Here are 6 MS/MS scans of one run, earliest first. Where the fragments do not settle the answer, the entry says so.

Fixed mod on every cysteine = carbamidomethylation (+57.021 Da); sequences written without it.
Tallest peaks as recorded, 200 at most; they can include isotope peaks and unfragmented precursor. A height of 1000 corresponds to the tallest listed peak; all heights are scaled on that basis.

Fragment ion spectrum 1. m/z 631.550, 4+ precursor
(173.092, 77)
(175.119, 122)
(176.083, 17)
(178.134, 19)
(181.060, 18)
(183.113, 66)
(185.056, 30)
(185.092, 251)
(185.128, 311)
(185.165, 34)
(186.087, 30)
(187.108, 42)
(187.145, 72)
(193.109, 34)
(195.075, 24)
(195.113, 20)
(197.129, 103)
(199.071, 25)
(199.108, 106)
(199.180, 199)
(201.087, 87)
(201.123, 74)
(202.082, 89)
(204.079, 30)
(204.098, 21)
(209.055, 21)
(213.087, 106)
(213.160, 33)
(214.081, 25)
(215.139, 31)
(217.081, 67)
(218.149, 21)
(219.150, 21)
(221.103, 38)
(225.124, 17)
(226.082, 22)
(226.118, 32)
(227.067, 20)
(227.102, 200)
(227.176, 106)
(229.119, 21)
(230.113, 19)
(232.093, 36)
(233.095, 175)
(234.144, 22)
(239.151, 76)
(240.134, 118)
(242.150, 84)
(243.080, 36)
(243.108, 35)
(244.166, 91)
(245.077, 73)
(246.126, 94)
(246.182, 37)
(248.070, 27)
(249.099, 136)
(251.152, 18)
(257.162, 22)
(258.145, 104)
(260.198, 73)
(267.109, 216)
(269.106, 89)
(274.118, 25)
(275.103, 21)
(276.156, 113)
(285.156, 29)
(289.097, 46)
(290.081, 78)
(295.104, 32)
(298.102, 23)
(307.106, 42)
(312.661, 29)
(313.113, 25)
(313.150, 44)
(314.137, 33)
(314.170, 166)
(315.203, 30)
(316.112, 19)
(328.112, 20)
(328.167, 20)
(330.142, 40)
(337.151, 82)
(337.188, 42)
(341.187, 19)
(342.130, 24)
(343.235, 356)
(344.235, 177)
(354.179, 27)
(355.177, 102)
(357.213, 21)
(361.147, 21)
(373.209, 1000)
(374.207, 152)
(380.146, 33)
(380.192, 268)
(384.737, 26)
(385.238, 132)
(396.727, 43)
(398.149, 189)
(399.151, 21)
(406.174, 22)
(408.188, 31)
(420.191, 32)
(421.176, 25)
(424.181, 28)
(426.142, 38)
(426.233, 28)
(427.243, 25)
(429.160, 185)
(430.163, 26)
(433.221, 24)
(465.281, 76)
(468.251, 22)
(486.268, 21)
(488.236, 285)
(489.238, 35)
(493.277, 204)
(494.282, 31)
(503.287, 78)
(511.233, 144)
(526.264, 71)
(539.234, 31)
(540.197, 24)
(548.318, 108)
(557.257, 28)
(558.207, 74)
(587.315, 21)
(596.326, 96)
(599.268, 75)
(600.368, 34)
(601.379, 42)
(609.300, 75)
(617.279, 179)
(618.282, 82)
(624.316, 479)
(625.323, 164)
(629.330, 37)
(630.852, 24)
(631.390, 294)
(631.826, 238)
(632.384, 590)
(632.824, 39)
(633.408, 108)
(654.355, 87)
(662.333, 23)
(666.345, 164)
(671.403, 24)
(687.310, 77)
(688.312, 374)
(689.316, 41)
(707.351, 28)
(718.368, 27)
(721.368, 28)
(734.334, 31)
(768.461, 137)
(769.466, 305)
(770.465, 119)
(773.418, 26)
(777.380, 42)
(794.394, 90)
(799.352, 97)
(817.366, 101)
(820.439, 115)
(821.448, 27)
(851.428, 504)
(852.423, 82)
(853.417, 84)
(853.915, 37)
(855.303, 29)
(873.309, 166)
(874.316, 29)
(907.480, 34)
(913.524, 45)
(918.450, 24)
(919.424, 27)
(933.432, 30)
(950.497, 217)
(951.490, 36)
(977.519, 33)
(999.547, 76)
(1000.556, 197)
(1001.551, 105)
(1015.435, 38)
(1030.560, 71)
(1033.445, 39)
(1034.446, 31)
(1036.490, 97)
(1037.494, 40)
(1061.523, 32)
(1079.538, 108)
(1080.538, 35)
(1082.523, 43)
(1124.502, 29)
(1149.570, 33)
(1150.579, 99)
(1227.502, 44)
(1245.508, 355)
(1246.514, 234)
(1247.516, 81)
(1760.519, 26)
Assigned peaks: 373.209 y3, 624.316 b5, 688.312 y6, 1245.508 y11, 488.236 y4, 380.192 internal-LEH, 1246.514 y11 M+1, 493.277 b4, 199.180 a2, 398.149 internal-EHM, 429.160 internal-PDTD, 617.279 y5, 625.323 b5 M+1, 511.233 internal-LEHM, 820.439 b7, 276.156 y2, 227.176 b2, 258.145 y2-H2O, 817.366 y7, 1150.579 b10 M+1, 799.352 y7-H2O, 596.326 a5, 654.355 internal-PVSNQK, 853.417 b15++, 618.282 y5 M+1, 1247.516 y11 M+2, 687.310 y12++, 465.281 a4, 599.268 y5-H2O, 558.207 internal-PDTDE, 526.264 internal-PVSNQ, 1227.502 y11-H2O, 187.108 y3++, 689.316 y6 M+1, 330.142 internal-SNQ, 1033.445 y9, 1015.435 y9-H2O, 853.915 b15++ M+1, 489.238 y4 M+1, 907.480 b8, 1149.570 b10, 314.137 internal-PDT, 494.282 b4 M+1, 1034.446 y9 M+1, 539.234 y14+++, 312.661 b5++, 721.368 b6, 821.448 b7 M+1, 430.163 internal-PDTD M+1, 342.130 internal-EDP, 298.102 internal-DEA-H2O, 399.151 internal-EHM M+1, 328.167 internal-MPV, 316.112 internal-DEA
Putative IDs:
- ILEHMPVSNQKPDTDEAEDPEK with an M+1 precursor	90%
Modifications: none | Molecular formula: C106H168N28O41S | Theoretical neutral mass: 2521.1642 Da | Cleavages seen: 15 of 21 | Taxon: Homo sapiens

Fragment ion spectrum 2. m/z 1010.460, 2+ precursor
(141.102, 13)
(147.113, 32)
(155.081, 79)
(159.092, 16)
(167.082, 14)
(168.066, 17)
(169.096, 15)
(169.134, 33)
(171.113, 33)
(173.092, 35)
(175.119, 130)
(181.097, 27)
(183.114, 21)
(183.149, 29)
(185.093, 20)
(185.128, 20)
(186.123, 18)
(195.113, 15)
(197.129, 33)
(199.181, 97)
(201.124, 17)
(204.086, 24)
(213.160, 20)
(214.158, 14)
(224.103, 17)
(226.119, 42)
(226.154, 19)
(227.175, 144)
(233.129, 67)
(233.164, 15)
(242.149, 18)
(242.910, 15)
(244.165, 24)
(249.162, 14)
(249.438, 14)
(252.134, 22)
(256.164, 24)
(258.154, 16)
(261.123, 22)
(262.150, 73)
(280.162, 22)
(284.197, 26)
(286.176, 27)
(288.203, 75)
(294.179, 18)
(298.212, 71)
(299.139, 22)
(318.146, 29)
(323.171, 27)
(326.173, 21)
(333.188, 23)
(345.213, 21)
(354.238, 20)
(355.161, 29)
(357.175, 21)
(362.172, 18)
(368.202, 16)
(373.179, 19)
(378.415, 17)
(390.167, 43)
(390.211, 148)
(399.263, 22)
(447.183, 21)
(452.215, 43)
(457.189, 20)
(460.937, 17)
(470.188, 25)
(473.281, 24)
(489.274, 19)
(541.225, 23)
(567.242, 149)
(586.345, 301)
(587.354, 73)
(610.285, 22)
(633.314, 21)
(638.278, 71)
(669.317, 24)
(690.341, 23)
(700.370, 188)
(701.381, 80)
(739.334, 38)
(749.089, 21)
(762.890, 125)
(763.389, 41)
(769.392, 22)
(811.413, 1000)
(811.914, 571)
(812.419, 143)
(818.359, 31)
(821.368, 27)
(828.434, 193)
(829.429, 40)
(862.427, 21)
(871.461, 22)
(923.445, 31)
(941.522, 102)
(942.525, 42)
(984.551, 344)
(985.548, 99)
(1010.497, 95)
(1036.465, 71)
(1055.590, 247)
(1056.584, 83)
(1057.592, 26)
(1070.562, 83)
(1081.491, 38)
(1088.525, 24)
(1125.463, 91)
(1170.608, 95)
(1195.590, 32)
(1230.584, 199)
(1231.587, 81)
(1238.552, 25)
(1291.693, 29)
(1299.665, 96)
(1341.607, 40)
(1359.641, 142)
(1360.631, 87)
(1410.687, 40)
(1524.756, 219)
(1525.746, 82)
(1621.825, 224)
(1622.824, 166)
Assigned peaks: 811.413 y8-NH3, 1230.584 y11, 828.434 y8, 700.370 y7, 390.211 y4, 812.419 y8-NH3 M+1, 1359.641 y12, 175.119 y1, 941.522 y9, 1070.562 y10, 1231.587 y11 M+1, 262.150 y2, 390.167 internal-PYE, 942.525 y9 M+1, 1341.607 y12-H2O, 318.146 internal-GPY, 333.188 y3, 489.274 y5, 373.179 y4-NH3
Putative IDs:
- N[+0.9840]DIGPYECEIQNPVGASR	95%
Modifications: deamidation on N1 | Molecular formula: C84H130N24O32S | Theoretical neutral mass: 2018.9004 Da | Cleavages seen: 11 of 17 | Taxon: Homo sapiens

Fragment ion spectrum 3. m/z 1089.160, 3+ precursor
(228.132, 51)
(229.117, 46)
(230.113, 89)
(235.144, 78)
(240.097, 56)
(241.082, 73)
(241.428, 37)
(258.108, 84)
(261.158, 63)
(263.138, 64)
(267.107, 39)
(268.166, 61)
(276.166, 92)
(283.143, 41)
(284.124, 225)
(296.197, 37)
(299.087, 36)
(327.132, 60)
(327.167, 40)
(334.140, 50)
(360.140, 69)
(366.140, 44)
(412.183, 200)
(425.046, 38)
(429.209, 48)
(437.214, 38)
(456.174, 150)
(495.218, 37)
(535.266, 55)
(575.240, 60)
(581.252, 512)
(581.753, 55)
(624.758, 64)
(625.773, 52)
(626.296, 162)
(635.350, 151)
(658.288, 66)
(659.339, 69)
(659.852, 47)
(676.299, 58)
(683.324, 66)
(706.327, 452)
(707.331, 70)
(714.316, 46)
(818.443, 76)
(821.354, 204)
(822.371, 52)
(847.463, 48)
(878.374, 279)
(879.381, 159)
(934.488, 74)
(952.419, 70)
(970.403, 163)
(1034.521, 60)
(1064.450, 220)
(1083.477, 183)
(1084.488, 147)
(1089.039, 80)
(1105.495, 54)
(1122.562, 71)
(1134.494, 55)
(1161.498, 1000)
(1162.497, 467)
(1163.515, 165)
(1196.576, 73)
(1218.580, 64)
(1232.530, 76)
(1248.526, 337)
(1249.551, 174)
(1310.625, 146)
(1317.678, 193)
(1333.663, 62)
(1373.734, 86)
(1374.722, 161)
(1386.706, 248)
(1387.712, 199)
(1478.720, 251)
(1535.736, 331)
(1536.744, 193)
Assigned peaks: 1161.498 y11, 581.252 y11++, 1162.497 y11 M+1, 706.327 y6, 1248.526 y12, 878.374 y8, 284.124 internal-PGE, 1064.450 y10, 821.354 y7, 412.183 internal-PGEQ, 1083.477 b9-H2O, 879.381 y8 M+1, 456.174 internal-PGEGD, 1084.488 b9-H2O M+1, 276.166 y2, 230.113 internal-EQ-CO, 258.108 internal-EQ, 235.144 a2, 1232.530 b10, 707.331 y6 M+1, 360.140 internal-TEE, 624.758 y12++, 263.138 b2, 240.097 internal-EQ-H2O, 581.753 y11++ M+1, 535.266 y4
Putative IDs:
- VYPGEQYTYMLLATEEQSPGEGDGNCVTR with an M+1 precursor	90%
Modifications: only the fixed ones | Molecular formula: C139H210N36O51S2 | Theoretical neutral mass: 3263.4387 Da | Cleavages seen: 10 of 28 | Taxon: Homo sapiens

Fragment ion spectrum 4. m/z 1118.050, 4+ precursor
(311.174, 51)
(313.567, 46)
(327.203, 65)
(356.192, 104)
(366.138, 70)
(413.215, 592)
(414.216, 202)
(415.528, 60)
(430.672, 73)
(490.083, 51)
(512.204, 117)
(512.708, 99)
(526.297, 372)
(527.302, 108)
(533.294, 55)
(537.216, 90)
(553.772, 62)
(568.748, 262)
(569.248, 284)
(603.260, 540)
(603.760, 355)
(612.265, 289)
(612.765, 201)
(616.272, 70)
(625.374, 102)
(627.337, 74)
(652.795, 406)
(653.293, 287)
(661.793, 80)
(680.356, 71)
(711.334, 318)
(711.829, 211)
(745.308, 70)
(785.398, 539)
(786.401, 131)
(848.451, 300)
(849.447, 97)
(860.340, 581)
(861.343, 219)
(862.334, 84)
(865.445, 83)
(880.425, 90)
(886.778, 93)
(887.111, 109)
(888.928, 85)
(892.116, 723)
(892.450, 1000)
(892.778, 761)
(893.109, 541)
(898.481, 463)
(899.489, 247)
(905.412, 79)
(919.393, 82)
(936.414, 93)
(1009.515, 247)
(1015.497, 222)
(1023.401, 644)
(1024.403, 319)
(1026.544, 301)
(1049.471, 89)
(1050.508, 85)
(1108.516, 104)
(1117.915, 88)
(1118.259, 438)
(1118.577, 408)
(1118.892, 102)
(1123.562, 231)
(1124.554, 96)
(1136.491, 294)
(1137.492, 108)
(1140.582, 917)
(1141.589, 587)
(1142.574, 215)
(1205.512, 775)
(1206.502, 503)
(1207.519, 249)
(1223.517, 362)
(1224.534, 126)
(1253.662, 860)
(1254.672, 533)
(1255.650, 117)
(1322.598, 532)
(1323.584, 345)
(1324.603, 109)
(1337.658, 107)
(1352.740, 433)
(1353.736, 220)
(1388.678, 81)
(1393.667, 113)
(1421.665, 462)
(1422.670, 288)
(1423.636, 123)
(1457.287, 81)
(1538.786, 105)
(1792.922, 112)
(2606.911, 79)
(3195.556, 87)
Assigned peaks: 892.450 y22+++ M+1, 1140.582 y9, 1253.662 y10, 892.778 y22+++ M+2, 892.116 y22+++, 413.215 y3, 1141.589 y9 M+1, 893.109 y22+++ M+3, 785.398 y6, 1254.672 y10 M+1, 898.481 y7, 1352.740 y11, 526.297 y4, 1026.544 y8, 899.489 y7 M+1, 1009.515 y8-NH3, 1123.562 y9-NH3, 1353.736 y11 M+1, 414.216 y3 M+1, 786.401 y6 M+1, 527.302 y4 M+1, 1337.658 y22++, 356.192 internal-LNQ, 625.374 y5, 627.337 y10++, 327.203 internal-VLN
Putative IDs:
- N[+0.9840]LGKVGSKCCKHPEAKRMPCAEDYLSVVLNQLCVLHEK	65%
- NLGKVGSKCCKHPEAKRMPCAEDYLSVVLNQLCVLHEK with an M+1 precursor	25%
Taxon: Homo sapiens

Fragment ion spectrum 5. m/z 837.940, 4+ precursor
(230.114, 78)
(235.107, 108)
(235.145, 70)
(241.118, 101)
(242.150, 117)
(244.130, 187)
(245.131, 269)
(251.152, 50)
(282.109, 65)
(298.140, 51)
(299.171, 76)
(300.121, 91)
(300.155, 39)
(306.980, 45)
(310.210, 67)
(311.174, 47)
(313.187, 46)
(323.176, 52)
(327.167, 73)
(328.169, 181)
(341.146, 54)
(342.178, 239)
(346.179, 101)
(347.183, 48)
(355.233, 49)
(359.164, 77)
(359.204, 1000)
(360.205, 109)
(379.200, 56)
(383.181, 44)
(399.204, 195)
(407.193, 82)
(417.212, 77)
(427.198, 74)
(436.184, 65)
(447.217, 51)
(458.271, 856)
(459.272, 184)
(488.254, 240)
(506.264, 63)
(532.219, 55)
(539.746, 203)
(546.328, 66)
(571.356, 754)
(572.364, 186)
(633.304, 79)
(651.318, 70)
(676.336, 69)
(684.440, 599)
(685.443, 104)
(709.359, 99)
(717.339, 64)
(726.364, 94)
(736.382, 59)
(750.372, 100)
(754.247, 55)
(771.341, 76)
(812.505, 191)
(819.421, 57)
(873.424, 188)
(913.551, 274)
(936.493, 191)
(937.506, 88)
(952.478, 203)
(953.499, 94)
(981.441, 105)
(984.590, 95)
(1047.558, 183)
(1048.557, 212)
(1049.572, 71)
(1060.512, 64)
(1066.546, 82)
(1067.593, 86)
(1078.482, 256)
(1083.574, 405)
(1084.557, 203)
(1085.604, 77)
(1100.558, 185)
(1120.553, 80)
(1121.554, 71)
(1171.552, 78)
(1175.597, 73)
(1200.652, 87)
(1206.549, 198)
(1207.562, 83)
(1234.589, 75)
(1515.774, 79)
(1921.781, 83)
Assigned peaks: 359.204 y3, 458.271 y4, 571.356 y5, 684.440 y6, 913.551 y8, 245.131 b2, 488.254 b5, 342.178 y3-NH3, 399.204 b4-H2O, 812.505 y7, 936.493 y17-H2O++, 244.130 internal-TAA, 572.364 y5 M+1, 459.272 y4 M+1, 328.169 b3-H2O, 242.150 internal-QL, 360.205 y3 M+1, 235.107 internal-AY, 685.443 y6 M+1, 346.179 b3, 750.372 b7, 984.590 y9, 300.121 internal-PDS, 407.193 internal-TAAY, 1066.546 b19++, 633.304 b6-H2O, 1515.774 y14, 230.114 internal-TQ, 417.212 b4, 651.318 b6, 310.210 internal-VPL, 282.109 internal-PDS-H2O, 355.233 internal-QLL, 347.183 b3 M+1
Putative IDs:
- MITAAYVPLPTYHNLFPDSMTATQLLVPSR with an M+1 precursor	85%
Modifications: none | Molecular formula: C153H239N37O43S2 | Theoretical neutral mass: 3346.7094 Da | Cleavages seen: 15 of 29 | Taxon: Homo sapiens

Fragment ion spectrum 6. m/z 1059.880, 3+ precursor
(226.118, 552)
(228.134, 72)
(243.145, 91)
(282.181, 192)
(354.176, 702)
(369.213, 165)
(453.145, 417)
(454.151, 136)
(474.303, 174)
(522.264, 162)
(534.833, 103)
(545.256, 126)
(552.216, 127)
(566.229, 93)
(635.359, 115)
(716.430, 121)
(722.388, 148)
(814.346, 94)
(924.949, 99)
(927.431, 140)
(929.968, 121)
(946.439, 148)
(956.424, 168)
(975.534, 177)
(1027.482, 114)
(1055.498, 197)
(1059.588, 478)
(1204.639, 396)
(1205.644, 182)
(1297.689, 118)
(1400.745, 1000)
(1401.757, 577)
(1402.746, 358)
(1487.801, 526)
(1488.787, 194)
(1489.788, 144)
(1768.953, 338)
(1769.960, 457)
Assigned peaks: 1400.745 y12, 354.176 internal-PQQ, 1401.757 y12 M+1, 226.118 internal-PQ, 1487.801 y13, 1769.960 y16 M+1, 453.145 internal-CYE, 1204.639 y10, 1768.953 y16, 1055.498 b8, 282.181 internal-PAL, 1205.644 y10 M+1, 975.534 y8, 474.303 y4, 956.424 b7, 369.213 internal-PALS, 454.151 internal-CYE M+1, 552.216 internal-CYEV, 716.430 y6, 1297.689 y23-H2O++
Putative IDs:
- QLYCYEVVPQQPALSPVTQCVLESVLR with an M+1 precursor	90%
Modifications: only the fixed ones | Molecular formula: C141H226N36O43S2 | Theoretical neutral mass: 3175.6046 Da | Cleavages seen: 9 of 26 | Taxon: Homo sapiens

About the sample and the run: Species sampled: Homo sapiens. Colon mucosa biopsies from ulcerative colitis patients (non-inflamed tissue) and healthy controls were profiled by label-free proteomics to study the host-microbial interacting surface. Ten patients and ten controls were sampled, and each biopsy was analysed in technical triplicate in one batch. Sample details: material: colon mucosa biopsy (sigmoid); clinical group: healthy control; method: nanoLC C18, Q Exactive Plus, positive DDA, label-free. Protease: trypsin. The fragments were produced by HCD.